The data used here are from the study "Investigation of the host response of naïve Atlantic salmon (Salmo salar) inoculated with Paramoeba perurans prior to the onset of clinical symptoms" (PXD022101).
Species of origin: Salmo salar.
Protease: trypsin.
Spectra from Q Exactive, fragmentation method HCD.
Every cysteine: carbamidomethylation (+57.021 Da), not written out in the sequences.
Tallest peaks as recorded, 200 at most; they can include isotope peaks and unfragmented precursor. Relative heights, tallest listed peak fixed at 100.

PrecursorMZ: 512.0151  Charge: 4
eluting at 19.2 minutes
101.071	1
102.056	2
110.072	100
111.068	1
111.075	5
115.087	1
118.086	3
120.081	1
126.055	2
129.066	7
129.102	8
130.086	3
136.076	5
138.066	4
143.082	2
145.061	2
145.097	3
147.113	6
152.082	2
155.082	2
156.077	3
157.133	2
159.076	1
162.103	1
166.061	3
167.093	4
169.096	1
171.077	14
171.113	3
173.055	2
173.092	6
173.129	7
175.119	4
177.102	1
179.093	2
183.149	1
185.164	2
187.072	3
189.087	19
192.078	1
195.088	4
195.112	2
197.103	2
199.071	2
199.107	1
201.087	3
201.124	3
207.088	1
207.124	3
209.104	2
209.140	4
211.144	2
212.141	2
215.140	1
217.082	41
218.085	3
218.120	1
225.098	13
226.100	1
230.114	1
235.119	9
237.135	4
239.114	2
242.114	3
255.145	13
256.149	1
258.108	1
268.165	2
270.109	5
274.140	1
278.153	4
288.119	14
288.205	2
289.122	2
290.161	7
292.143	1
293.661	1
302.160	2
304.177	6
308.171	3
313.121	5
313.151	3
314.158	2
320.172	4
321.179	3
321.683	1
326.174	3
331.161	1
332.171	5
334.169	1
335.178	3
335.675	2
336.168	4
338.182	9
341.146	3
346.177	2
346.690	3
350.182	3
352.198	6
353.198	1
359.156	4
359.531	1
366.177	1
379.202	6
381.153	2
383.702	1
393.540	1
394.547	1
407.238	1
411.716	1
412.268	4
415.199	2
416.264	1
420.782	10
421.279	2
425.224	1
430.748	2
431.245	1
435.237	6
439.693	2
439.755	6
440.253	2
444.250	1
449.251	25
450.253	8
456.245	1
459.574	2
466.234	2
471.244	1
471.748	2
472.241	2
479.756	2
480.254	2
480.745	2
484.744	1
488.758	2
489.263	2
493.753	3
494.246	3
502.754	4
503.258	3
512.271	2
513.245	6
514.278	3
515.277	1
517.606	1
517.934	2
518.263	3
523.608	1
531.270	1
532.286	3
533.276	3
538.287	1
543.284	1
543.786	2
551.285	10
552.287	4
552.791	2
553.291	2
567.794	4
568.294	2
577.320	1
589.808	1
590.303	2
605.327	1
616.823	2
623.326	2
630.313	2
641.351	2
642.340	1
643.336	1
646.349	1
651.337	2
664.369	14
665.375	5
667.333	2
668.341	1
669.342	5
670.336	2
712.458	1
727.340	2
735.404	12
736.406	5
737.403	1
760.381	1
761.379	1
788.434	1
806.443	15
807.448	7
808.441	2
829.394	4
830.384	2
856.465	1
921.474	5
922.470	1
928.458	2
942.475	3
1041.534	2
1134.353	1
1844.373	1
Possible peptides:
  HSLPPHPTHVLGEGHPPHV, probability 0.99
Formula: C93H137N29O24
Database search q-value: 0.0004
Source protein: Alpha-2-HS-glycoprotein 1 (ahsg1, A0A1S3KKE9)
Organism: Salmo salar
Stretches of unproven order: H1-S2, G12-E13
What each peak is: 118.086 y1+, 255.145 y2+, 352.198 y3+, 449.251 y4+, 293.661 y5++, 643.336 y6+, 829.394 y8+, 415.199 y8++, 942.475 y9+, 471.748 y9++, 589.808 y11++, 393.540 y11+++, 459.574 y13+++, 225.098 b2+, 338.182 b3+, 435.237 b4+, 218.120 b4++, 532.286 b5+, 669.342 b6+, 335.178 b6++, 383.702 b7++, 502.754 b9++, 237.135 y2-H2O+, 207.088 b2-H2O+, 320.172 b3-H2O+, 514.278 b5-H2O+, 651.337 b6-H2O+, 326.174 b6-H2O++, 493.753 b9-H2O++, 543.284 b10-H2O++, 197.103 a2+, 407.238 a4+, 641.351 a6+, 292.143 int. GHP, 332.171 int. PPH, 336.168 int. HPT, 381.153 int. GEGH, 667.333 int. PPHPTH, 102.056 Imm-E, 110.072 Imm-H, 111.075 Imm-H M+1, 226.100 b2+ M+1, 256.149 y2+ M+1, 353.198 y3+ M+1, 450.253 y4+ M+1, 503.258 b9++ M+1, 515.277 b5-H2O+ M+1, 668.341 int. PPHPTH M+1